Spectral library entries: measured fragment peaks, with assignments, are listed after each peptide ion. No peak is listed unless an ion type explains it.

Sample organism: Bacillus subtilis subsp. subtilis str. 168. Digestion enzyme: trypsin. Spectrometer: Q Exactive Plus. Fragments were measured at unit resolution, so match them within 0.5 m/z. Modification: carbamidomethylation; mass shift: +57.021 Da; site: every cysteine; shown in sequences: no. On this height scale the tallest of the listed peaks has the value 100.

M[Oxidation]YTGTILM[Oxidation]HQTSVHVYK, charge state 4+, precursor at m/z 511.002
273.65 29 y4^2+
283.09 42 a2
310.29 29 y2
311.11 56 b2
366.95 18 y6^2+ or y9^3+
409.23 18 y3
416.23 13 y10^3+
453.80 53 y11^3+
481.29 25 y8^2+
544.14 81 y14^3+
550.09 64 y9^2+
577.86 90 y15^3+
623.72 69 y10^2+
680.17 100 y11^2+
732.44 14 y6
736.43 18 y12^2+
787.13 14 y13^2+
815.58 17 y14^2+
866.16 12 y15^2+
Probability: 0.99

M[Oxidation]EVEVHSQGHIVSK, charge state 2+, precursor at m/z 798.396
376.16 21 b3
505.19 14 b4
575.81 23 b10^2+
632.43 44 b11^2+
640.46 27 y6
660.57 50 y12^2+
682.01 51 b12^2+
741.33 41 b6
751.51 15 y7-NH3
855.48 71 y8
856.52 12 y8 M+1
956.44 19 b8
974.47 21 y9-H2O
992.52 100 y9
993.69 27 y9 M+1
1091.54 39 y10
1092.61 17 y10 M+1
1150.49 18 b10
1202.62 11 y11-H2O
1220.58 29 y11
1263.58 36 b11
1362.52 22 b12
1363.58 11 b12 M+1
Probability: 0.99

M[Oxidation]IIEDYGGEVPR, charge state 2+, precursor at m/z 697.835
233.07 14 a2
261.07 13 b2
272.16 45 y2
371.22 32 y3
374.25 41 b3
500.38 9 y4
503.26 9 b4
557.45 19 y5
600.32 6 b5-H2O
614.37 58 y6
615.42 9 y6 M+1
618.32 15 b5
777.43 32 y7
778.42 7 y7 M+1
781.47 14 b6
838.19 9 b7
892.48 58 y8
1021.53 76 y9
1022.58 16 y9 M+1
1024.57 19 b9
1025.46 6 b9 M+1
1105.41 12 b10-H2O
1123.40 69 b10
1124.50 35 b10 M+1
1134.57 100 y10
1135.65 21 y10 M+1
Probability: 0.99

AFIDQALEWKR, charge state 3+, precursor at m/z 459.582
191.00 6 a2
218.96 7 b2
523.47 22 y8^2+
580.02 100 y9^2+
Probability: 0.99

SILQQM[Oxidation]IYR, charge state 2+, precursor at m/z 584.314
173.06 6 a2
175.19 3 y1
201.14 5 b2
338.22 17 y2
427.77 8 y6^2+
451.28 9 y3
484.39 100 y7^2+
598.34 9 y4
699.36 4 b6-H2O
726.42 49 y5
727.44 9 y5 M+1
812.36 7 b7-H2O
830.33 12 b7
831.52 3 b7 M+1
837.51 3 y6-NH3
854.42 30 y6
855.46 9 y6 M+1
950.62 2 y7-NH3
967.55 37 y7
968.60 9 y7 M+1
975.39 4 b8-H2O
Probability: 0.99

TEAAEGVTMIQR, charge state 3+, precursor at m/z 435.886
203.18 2 a2
230.96 3 b2
302.10 23 b3
324.70 10 y5^2+
380.12 4 b8^2+
529.52 100 y10-H2O^2+ or y4-H2O
547.42 3 y4
559.21 4 b6
648.38 6 y5
658.20 5 b7
Probability: 0.99